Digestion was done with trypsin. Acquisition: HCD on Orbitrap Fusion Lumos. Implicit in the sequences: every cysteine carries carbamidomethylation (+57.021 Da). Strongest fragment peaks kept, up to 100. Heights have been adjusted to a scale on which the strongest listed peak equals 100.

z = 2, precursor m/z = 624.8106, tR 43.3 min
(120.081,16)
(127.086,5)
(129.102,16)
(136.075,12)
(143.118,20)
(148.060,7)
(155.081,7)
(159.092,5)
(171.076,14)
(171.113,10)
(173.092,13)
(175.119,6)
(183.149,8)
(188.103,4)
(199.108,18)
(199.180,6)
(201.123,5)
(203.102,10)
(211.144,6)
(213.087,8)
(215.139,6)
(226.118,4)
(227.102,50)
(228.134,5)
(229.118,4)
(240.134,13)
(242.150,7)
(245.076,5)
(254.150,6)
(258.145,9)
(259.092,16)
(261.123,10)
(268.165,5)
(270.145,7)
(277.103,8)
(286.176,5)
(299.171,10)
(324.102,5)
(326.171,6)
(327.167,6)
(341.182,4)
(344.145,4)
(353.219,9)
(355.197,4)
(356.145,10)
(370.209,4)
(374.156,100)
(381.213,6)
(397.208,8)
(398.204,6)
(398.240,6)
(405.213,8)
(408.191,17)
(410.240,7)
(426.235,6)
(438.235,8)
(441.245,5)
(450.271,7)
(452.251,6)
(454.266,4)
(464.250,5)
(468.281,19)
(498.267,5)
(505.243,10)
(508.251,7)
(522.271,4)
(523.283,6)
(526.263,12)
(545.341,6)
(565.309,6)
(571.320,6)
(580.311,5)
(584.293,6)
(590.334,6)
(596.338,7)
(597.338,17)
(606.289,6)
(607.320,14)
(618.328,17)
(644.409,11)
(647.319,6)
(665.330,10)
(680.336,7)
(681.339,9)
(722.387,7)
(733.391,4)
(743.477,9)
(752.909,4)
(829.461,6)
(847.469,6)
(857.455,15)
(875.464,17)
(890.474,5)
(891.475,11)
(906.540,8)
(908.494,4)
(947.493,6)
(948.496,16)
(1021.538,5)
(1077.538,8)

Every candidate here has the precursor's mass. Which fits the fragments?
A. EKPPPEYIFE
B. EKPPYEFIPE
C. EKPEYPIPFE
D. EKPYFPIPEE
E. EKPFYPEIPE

D
Totals of matched b and y ions: 4 for A, 4 for B, 4 for C, 9 for D and 5 for E.

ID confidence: 99%
Ions assigned:
- 374.156: y3
- 875.464: b7
- 408.191: int. PYF
- 618.328: int. PYFPI
- 120.081: imm. F
- 259.092: y2-H2O
- 857.455: b7-H2O
- 240.134: b2-H2O
- 136.075: imm. Y
- 356.145: y3-H2O
- 665.330: b5
- 505.243: int. PYFP
- 258.145: b2
- 438.235: b7 2+
- 277.103: y2
- 148.060: y1
- 647.319: b5-H2O
- 847.469: a7
- 584.293: y5
- 355.197: b3